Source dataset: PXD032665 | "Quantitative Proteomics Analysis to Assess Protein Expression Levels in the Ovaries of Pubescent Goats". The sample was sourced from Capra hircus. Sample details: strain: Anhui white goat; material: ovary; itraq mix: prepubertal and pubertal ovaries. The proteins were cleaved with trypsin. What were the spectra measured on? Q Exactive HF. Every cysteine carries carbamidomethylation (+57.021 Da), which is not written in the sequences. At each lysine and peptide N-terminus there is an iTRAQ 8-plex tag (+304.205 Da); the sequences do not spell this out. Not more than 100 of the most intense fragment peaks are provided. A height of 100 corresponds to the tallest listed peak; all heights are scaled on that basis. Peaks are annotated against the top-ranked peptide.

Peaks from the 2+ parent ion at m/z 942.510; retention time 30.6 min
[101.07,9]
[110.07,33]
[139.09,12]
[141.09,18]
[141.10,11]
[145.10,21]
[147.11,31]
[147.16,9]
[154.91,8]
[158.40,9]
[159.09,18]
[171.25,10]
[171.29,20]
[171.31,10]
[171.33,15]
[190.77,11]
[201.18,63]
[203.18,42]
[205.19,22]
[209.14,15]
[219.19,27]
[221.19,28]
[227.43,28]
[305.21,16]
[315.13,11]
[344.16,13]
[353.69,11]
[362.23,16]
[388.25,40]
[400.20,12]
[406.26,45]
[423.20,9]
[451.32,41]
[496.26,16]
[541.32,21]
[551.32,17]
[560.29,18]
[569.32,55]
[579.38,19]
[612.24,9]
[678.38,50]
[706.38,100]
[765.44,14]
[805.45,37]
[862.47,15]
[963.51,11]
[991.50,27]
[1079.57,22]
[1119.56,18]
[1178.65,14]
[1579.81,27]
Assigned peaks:
m/z 110.07: Imm-H
m/z 159.09: Imm-W
m/z 305.21: intact tag
m/z 400.20: int. YHV
m/z 406.26: b1
m/z 423.20: int. HVGE
m/z 451.32: y1
m/z 496.26: b6++
m/z 541.32: a2
m/z 551.32: b2-H2O
m/z 560.29: b7++
m/z 569.32: b2
m/z 579.38: y2
m/z 678.38: a3
m/z 706.38: b3
m/z 765.44: y3
m/z 805.45: b4
m/z 862.47: b5
m/z 991.50: b6
m/z 1079.57: y6
m/z 1119.56: b7
m/z 1178.65: y7
Best match: TYHVGEQWQK, 99%
Modifications: only the fixed ones | Elemental formula: C72[13C]14H130N22[15N]2O23 | Theoretical neutral mass: 1883.0151 Da | Intensity explained: 53% | Source protein: Fibronectin (FN1, A0A8C2PDG4) | Location: 2431-2440 | Organism: Capra hircus | Precursor neutral mass: 1883.005 Da